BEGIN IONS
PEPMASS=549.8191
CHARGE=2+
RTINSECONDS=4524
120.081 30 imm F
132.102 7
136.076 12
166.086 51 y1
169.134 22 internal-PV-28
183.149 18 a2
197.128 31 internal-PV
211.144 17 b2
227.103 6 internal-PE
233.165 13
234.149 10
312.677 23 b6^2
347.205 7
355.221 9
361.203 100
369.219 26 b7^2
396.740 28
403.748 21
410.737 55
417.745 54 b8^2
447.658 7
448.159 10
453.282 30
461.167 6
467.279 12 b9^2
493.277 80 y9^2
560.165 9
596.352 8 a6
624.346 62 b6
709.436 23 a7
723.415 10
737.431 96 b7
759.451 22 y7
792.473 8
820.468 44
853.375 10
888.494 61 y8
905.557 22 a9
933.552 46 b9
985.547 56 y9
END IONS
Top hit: LPEGRALPVF
Estimated confidence: 0.99
Modifications: none
Chemical formula: C52H83N13O13
Calculated mass: 1097.6233 Da
Matched intensity: 66%
Bond coverage: 7 of 9
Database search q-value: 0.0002
From protein: Ficolin-3 (FCN3, O75636)
Location: 111-120
Protein's organism: Homo sapiens
Measured neutral mass: 1097.624 Da
Order taken from the database: G4-A6

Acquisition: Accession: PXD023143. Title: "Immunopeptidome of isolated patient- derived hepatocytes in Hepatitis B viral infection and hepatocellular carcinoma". The sample originates from Homo sapiens. Experimental condition: extract: HLA-I bound peptides (immunoprecipitation). Undigested sample; no protease applied. Instrument = Orbitrap Fusion Lumos; fragmentation = HCD.